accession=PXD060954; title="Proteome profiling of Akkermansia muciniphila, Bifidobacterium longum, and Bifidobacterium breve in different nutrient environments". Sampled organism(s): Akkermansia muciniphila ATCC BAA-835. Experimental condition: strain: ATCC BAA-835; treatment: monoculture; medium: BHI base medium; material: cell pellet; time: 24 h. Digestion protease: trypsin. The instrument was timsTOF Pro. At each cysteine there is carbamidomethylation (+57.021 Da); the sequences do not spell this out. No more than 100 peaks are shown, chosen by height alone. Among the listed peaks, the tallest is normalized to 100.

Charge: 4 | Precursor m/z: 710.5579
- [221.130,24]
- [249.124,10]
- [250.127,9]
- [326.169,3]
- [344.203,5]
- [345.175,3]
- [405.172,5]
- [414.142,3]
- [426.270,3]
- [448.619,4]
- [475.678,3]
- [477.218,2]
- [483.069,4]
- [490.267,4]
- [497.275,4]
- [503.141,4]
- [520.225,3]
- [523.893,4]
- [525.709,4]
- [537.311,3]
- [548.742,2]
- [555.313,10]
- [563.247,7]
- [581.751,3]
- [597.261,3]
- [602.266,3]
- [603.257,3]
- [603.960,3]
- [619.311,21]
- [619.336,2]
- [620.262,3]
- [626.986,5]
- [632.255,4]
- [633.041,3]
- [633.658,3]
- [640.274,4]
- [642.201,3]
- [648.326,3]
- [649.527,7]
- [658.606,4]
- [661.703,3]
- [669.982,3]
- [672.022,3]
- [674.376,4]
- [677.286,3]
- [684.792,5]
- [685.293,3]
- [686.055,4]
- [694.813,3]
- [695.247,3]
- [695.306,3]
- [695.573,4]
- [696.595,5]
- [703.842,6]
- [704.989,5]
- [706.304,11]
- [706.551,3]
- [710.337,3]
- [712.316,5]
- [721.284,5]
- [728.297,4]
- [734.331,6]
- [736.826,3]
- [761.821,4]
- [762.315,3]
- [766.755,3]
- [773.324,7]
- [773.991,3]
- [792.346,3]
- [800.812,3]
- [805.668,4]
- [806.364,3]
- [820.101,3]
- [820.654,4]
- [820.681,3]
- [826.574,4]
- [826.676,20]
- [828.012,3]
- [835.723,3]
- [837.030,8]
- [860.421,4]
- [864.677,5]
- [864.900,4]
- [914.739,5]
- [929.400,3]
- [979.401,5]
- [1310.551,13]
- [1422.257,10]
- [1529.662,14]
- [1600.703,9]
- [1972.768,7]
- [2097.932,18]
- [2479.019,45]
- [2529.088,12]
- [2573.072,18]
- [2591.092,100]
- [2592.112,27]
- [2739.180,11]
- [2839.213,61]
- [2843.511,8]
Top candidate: TFICSEKEEDAGPTNHW(diox)ADPVEM(ox)K - 0.35; or anything else - 0.65
Ion assignments: 2591.09 is y22 | 2839.21 is prec | 2592.11 is y22 iso1 | 221.13 is a2 | 619.31 is y5 | 826.68 is y21(3+) | 2573.07 is y22-H2O | 1529.66 is y13 | 1310.55 is b11 | 706.30 is prec-NH3(4+) | 249.12 is b2 | 555.31 is y5-CH4SO | 1600.70 is y14 | 773.32 is b20(3+) | 734.33 is y6 | 658.61 is y17(3+) | 345.18 is int SEK | 326.17 is int PVE | 736.83 is y12(2+) | 706.55 is prec-NH3(4+) iso1 | 620.26 is b10(2+) | 685.29 is y23(4+) | 792.35 is y14-NH3(2+)